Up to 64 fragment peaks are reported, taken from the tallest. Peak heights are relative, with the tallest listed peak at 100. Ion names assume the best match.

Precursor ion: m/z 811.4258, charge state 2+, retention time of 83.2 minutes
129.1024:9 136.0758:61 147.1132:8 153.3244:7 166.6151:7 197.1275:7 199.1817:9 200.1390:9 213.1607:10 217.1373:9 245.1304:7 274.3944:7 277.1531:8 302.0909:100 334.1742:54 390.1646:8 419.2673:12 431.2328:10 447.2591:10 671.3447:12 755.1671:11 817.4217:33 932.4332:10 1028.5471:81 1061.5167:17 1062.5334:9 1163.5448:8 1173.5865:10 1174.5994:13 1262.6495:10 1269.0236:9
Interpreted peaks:
147.1132 y1 +K
671.3447 y6
1028.5471 y9 +PLF
1262.6495 y11 +AY
213.1607 b2 +VL
431.2328 b4 +M[Oxidation]A
129.1024 y1-H2O
1174.5994 y10-NH3
136.0758 imm(Y)
Possible sequences:
#1 VLM[Oxidation]AYPLFGPQNQK, strong
Molecular formula: C75H116N18O20S | Calculated mass: 1620.8334 Da | Error: +2.2 ppm | Explained intensity: 37% | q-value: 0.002 | Protein: Peptide ABC transporter substrate-binding protein (BSQ49_02080, A0A3S6QMC4) | Protein's organism: Liquorilactobacillus hordei | Order taken from the database: V1-L2, P6-F8, G9-Q13

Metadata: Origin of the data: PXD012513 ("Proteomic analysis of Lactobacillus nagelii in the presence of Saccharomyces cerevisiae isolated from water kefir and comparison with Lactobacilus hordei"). Conditions of this sample: organism: Liquorilactobacillus hordei; strain: TMW 1.1822; material: whole culture cells; treatment: none (single culture); time: 10 hour; medium: water kefir medium. Digestion protease: trypsin. Instrument: Q Exactive HF; fragmentation: HCD.